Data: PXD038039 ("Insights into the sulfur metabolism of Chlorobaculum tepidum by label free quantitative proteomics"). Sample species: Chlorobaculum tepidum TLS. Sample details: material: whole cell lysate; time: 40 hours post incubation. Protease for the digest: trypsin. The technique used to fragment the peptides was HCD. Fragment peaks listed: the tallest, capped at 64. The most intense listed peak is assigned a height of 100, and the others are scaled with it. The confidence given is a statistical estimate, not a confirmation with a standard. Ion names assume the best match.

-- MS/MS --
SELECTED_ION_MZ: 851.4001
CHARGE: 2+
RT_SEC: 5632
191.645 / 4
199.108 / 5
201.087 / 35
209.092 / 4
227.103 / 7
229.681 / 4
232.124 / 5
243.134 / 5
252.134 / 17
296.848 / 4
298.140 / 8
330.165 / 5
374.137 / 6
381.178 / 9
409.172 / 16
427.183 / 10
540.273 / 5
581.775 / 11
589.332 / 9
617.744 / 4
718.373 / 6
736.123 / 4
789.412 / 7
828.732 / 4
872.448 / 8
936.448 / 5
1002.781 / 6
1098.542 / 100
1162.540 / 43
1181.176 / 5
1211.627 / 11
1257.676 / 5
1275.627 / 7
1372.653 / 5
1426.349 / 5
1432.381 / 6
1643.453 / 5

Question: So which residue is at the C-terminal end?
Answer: It is arginine (R).

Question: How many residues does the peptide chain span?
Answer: It has 15 residues.

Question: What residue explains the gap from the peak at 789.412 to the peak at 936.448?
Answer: Here the gap is 147.036, a match for methionine (M) with oxidation with its residue mass of 147.035.

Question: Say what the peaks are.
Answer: y5 = 589.332; y6 +E = 718.373; y7 +A = 789.412; y8 +M[Oxidation] = 936.448; y10 +PE = 1162.540; y10^2+ = 581.775; y11 +L = 1275.627; b2 +EP = 227.103; b3 +A = 298.140; b4 +E = 427.183; b5 +L = 540.273; y8-CH4SO = 872.448; y10-CH4SO = 1098.542; y11-CH4SO = 1211.627; b2-H2O = 209.092; b4-H2O = 409.172; a2 = 199.108; int PEM[Oxidation] = 374.137

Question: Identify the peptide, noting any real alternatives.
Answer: EPAELPEM[Oxidation]AESEVVR - secure, 99%

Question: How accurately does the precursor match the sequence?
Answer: The mass error is -4.2 ppm, as the calculated m/z is 851.4036.

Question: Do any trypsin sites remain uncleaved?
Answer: Zero.

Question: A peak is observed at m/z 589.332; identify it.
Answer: That peak, m/z 589.332, is y5: the last 5 residues (SEVVR), charge 1+.